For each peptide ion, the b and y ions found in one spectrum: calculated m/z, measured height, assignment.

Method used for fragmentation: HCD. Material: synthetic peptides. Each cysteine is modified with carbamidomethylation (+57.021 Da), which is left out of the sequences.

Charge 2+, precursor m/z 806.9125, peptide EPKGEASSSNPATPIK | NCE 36
147.113/30.0 [y1]
227.103/3.0 [b2]
260.197/13.0 [y2]
355.198/2.0 [b3]
357.250/100.0 [y3]
412.219/5.0 [b4]
458.297/25.0 [y4]
541.262/2.0 [b5]
626.387/36.0 [y6]
693.865/15.0 [y14++]
740.430/5.0 [y7]
742.391/11.0 [y15++]
827.462/6.0 [y8]
914.494/12.0 [y9]
987.438/7.0 [b10]
1001.526/25.0 [y10]
1072.563/23.0 [y11]
1201.606/8.0 [y12]
1256.575/3.0 [b13]
1258.627/25.0 [y13]
1386.722/5.0 [y14]

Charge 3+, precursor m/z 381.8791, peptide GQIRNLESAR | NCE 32
175.119/46.0 [y1]
186.087/25.0 [b2]
246.156/13.0 [y2]
285.161/3.0 [b5++]
333.188/93.0 [y3]
423.233/35.0 [y7++]
455.272/9.0 [b4]
462.231/50.0 [y4]
479.775/100.0 [y8++]
569.315/24.0 [b5]
575.315/11.0 [y5]
682.399/7.0 [b6]
689.358/17.0 [y6]

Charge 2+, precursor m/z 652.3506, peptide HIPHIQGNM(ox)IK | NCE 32
147.113/17.0 [y1]
251.150/98.0 [b2]
348.203/5.0 [b3]
449.238/5.0 [b8++]
478.753/13.0 [y8++]
522.756/12.0 [b9++]
527.279/40.0 [y9++]
578.297/12.0 [y5]
583.821/4.0 [y10++]
706.355/15.0 [y6]
819.439/16.0 [y7]
956.498/7.0 [y8]
1053.551/100.0 [y9]

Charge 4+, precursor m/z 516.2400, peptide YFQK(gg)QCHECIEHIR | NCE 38
175.119/72.0 [y1]
213.135/11.0 [y3++]
288.203/44.0 [y2]
311.139/14.0 [b2]
334.198/5.0 [y5++]
365.178/6.0 [y8+++]
414.213/8.0 [y6++]
425.262/100.0 [y3]
478.735/8.0 [y7++]
547.264/45.0 [y8++]
554.305/89.0 [y4]
618.267/8.0 [b8++]
627.279/48.0 [y9++]
667.389/49.0 [y5]
691.309/13.0 [y10++]
812.378/26.0 [y11++]
827.419/80.0 [y6]
956.462/66.0 [y7]
1093.521/20.0 [y8]
1253.551/17.0 [y9]

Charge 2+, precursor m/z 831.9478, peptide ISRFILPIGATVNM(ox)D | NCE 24
281.080/19.0 [y2]
357.224/5.0 [b3]
395.123/47.0 [y3]
494.192/11.0 [y4]
504.293/4.0 [b4]
585.356/4.0 [b11++]
595.239/14.0 [y5]
617.377/24.0 [b5]
666.276/6.0 [y6]
691.911/5.0 [b13++]
723.298/16.0 [y7]
730.461/100.0 [b6]
765.429/16.0 [b14++]
933.435/61.0 [y9]
940.598/25.0 [b8]
997.619/6.0 [b9]
1046.519/10.0 [y10]
1068.656/22.0 [b10]
1169.704/17.0 [b11]
1268.772/39.0 [b12]
1382.815/10.0 [b13]

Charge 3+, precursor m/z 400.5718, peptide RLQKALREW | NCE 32
199.629/2.0 [b3++]
205.097/4.0 [y1]
263.677/1.0 [b4++]
270.192/64.0 [b2]
299.195/27.0 [b5++]
334.140/2.0 [y2]
337.685/1.0 [y5++]
398.251/56.0 [b3]
401.732/3.0 [y6++]
433.788/6.0 [b7++]
490.241/25.0 [y3]
498.309/4.0 [b8++]
526.346/27.0 [b4]
597.383/3.0 [b5]
603.325/99.0 [y4]
674.362/100.0 [y5]
802.457/14.0 [y6]

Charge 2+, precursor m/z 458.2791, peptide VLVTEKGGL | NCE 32
132.102/2.0 [y1]
213.160/91.0 [b2]
246.145/2.0 [y3]
302.669/1.0 [y6++]
312.228/2.0 [b3]
352.203/2.0 [y7++]
374.240/60.0 [y4]
503.282/31.0 [y5]
604.330/93.0 [y6]
703.398/100.0 [y7]
816.483/15.0 [y8]

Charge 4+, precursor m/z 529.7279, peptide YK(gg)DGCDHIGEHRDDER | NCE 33
136.074/55.0 [Imm-Y]
175.119/10.0 [y1]
304.162/65.0 [y2]
345.662/1.0 [y5++]
406.208/4.0 [b2]
414.191/41.0 [y6++]
419.188/4.0 [y3]
421.866/11.0 [y10+++]
460.208/2.0 [y11+++]
478.713/2.0 [y7++]
495.690/10.0 [b7++]
507.223/48.0 [y8++]
513.552/4.0 [y12+++]
521.235/7.0 [b3]
532.559/31.0 [y13+++]
534.215/3.0 [y4]
552.232/3.0 [b8++]
563.765/38.0 [y9++]
570.901/100.0 [y14+++]
580.743/1.0 [b9++]
604.917/8.0 [b14+++]
632.295/22.0 [y10++]
645.264/4.0 [b10++]
651.614/19.0 [y15+++]
689.808/12.0 [y11++]
690.317/6.0 [y5]
769.824/3.0 [y12++]
798.334/14.0 [y13++]
853.315/4.0 [b6]
855.848/15.0 [y14++]
990.373/2.0 [b7]

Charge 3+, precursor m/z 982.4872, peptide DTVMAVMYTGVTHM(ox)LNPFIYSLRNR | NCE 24
175.119/37.5 [y1]
217.082/25.0 [b2]
316.150/62.5 [b3]
447.191/37.5 [b4]
518.228/75.0 [b5]
583.327/12.5 [y9++]
617.296/62.5 [b6]
748.337/25.0 [b7]
889.462/37.5 [y14++]
967.507/87.5 [y16++]
1018.031/62.5 [y17++]
1069.510/25.0 [b19++]
1099.562/75.0 [y18++]
1165.083/100.0 [y19++]
1214.617/50.0 [y20++]
1250.135/37.5 [y21++]
1315.656/37.5 [y22++]

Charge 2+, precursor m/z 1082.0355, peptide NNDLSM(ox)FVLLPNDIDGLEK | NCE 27
147.113/1.0 [y1]
229.093/6.0 [b2]
276.155/1.0 [y2]
344.120/14.0 [b3]
446.261/8.0 [y4]
457.204/5.0 [b4]
544.236/2.0 [b5]
561.288/5.0 [y5]
674.372/3.0 [y6]
691.272/1.0 [b6]
789.399/2.0 [y7]
838.340/5.0 [b7]
937.408/9.0 [b8]
1000.495/100.0 [y9]
1050.492/9.0 [b9]
1113.579/32.0 [y10]
1163.577/7.0 [b10]
1226.663/33.0 [y11]
1325.731/13.0 [y12]
1472.800/8.0 [y13]
1619.835/3.0 [y14]
1706.867/7.0 [y15]